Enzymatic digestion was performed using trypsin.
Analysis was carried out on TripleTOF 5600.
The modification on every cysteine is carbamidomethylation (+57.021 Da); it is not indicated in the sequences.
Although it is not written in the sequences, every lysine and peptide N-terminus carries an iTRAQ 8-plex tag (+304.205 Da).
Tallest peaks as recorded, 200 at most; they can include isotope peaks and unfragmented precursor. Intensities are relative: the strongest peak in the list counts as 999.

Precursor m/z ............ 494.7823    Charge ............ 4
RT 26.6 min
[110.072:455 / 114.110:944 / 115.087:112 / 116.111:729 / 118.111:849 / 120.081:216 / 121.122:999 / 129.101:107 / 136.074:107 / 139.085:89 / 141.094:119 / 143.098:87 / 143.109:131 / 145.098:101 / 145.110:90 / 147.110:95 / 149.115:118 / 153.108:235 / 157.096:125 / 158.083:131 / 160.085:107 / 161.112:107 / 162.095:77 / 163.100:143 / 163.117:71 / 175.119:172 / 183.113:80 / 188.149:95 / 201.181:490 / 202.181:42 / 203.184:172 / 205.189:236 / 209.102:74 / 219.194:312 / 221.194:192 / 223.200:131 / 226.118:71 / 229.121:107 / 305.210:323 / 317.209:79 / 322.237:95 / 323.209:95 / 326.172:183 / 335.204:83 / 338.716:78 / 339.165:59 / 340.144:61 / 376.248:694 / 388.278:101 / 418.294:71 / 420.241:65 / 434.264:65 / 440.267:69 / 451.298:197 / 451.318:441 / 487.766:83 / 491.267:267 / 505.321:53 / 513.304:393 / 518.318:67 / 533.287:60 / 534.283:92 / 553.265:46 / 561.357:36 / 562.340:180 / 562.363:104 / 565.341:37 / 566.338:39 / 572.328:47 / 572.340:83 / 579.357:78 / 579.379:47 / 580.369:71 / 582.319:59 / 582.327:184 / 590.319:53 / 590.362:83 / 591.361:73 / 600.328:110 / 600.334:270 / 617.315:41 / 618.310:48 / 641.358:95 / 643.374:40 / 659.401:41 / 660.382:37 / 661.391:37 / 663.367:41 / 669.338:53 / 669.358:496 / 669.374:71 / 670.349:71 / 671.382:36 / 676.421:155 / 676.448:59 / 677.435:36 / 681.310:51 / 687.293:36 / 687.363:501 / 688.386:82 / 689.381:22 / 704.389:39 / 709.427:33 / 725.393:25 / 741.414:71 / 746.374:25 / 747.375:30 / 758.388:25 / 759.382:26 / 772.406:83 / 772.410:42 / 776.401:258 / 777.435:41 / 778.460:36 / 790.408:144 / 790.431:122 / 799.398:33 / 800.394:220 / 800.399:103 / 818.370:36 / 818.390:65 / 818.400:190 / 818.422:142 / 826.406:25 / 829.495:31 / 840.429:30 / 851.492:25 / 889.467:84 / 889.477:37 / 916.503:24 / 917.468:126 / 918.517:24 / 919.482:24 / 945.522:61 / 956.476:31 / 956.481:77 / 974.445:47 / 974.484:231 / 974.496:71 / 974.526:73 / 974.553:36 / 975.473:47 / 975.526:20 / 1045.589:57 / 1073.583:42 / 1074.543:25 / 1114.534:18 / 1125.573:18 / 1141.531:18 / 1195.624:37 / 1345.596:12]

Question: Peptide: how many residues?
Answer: Residue count: 13.

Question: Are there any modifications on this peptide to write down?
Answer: No modification to report.

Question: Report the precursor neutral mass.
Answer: M = (m/z − 1.00728) × 4 = 1975.100 Da.

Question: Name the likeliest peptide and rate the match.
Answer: AHSSMVGVNLPQK
Certainty: 99%

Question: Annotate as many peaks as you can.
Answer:
| m/z | ion |
|---|---|
| 451.318 | y1 +K |
| 579.379 | y2 +Q |
| 676.421 | y3 +P |
| 338.716 | y3^2+ |
| 534.283 | y12^3+ |
| 376.248 | b1 +A |
| 513.304 | b2 +H |
| 600.334 | b3 +S |
| 687.363 | b4 +S |
| 818.422 | b5 +M |
| 917.468 | b6 +V |
| 974.496 | b7 +G |
| 1073.583 | b8 +V |
| 562.340 | y2-17 |
| 659.401 | y3-17 |
| 582.327 | b3-18 |
| 669.358 | b4-18 |
| 800.399 | b5-18 |
| 956.481 | b7-18 |
| 572.340 | a3 |
| 790.408 | a5 |
| 889.477 | a6 |
| 110.072 | immonium H |
| 305.210 | whole tag |
| 114.110 | tag reporter |
| 116.111 | tag reporter |
| 118.111 | tag reporter |
| 121.122 | tag reporter |

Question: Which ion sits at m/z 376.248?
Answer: For m/z 376.248, the assignment is b1: the first residue (A), charge 1+.

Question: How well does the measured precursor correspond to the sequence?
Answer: The m/z should be 494.7856 in theory, so the error is -6.7 ppm.

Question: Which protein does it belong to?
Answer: Phosphoglycerate kinase (PGK2, A0ABI7YIU8), residues 281 to 293 (other genes whose proteins hold it: 1).